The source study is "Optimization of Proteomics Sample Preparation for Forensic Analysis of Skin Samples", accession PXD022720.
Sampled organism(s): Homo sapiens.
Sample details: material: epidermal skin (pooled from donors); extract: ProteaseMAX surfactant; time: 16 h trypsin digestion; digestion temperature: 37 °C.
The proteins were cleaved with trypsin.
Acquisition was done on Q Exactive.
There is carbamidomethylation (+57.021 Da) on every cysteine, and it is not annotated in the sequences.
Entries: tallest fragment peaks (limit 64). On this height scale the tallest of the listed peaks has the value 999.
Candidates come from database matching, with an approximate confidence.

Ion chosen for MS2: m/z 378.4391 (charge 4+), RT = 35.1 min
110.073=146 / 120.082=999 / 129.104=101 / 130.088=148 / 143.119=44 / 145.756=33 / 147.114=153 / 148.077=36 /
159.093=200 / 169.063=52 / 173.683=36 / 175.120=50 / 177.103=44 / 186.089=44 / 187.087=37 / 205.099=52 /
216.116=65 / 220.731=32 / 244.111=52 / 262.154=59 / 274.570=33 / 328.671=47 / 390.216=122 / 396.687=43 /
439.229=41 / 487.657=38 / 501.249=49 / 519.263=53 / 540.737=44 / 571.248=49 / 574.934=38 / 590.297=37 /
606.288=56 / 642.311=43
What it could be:
  FGQGAHHGLSEGWK, probability 0.90
Mods: none | Molecular formula: C68H95N21O19 | Theoretical neutral mass: 1509.7113 Da | Error: +10.6 ppm | Matched intensity: 77% | Source protein: Suprabasin (SBSN, Q6UWP8) | Organism: Homo sapiens | Stretches of unproven order: F1-G2, Q3-G8, G12-W13
Explained peaks: imm H 110.073 | imm F 120.082 | y1-H2O 129.104 | y1-NH3 130.088 | y1 147.114 | imm W 159.093 | a2 177.103 | int GQ 186.089 | b2-H2O 187.087 | b2 205.099 | int GW-CO 216.116 | int GW 244.111 | y3 390.216 | b8(2+) 396.687 | y4-H2O 501.249 | y4 519.263 | y5 606.288